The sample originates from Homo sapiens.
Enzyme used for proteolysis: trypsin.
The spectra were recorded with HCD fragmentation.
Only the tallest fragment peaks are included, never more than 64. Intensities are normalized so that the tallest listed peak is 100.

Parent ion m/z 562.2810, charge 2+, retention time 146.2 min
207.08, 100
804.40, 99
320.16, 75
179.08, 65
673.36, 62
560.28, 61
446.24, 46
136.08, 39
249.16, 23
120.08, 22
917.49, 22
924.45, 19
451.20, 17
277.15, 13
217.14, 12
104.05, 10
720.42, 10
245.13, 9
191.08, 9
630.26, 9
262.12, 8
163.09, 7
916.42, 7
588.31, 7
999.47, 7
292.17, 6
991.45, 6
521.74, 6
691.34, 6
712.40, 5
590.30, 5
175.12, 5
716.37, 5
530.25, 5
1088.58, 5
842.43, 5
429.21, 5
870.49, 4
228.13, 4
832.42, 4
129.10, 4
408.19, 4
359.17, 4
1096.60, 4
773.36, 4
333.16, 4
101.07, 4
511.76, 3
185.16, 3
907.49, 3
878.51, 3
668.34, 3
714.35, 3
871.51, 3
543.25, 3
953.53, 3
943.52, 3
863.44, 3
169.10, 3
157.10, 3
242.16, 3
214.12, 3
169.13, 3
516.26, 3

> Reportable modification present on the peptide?
Yes. Modification list: carbamylation on the N-terminus.

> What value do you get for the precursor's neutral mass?
A neutral mass of 1122.547 Da follows from (m/z − 1.00728) × 2.

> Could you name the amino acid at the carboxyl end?
Residue: arginine (R).

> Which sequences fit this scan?
[Carbamyl]-YIMLNPSSR
Confidence: very high

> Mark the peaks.
M immonium (104.05), Y immonium (136.08), y(1) (175.12), a(1) (179.08), b(1) (207.08), int IM-CO (217.14), int LN (228.13), int IM (245.13), a(2) (292.17), b(2) (320.16), int MLN (359.17), y(4)-NH3 (429.21), y(4) (446.24), b(3) (451.20), y(5)-NH3 (543.25), y(5) (560.28), y(6) (673.36), y(7) (804.40), y(8) (917.49)

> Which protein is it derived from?
DNA topoisomerase 1 (TOP1, P11387), residues 426 to 434.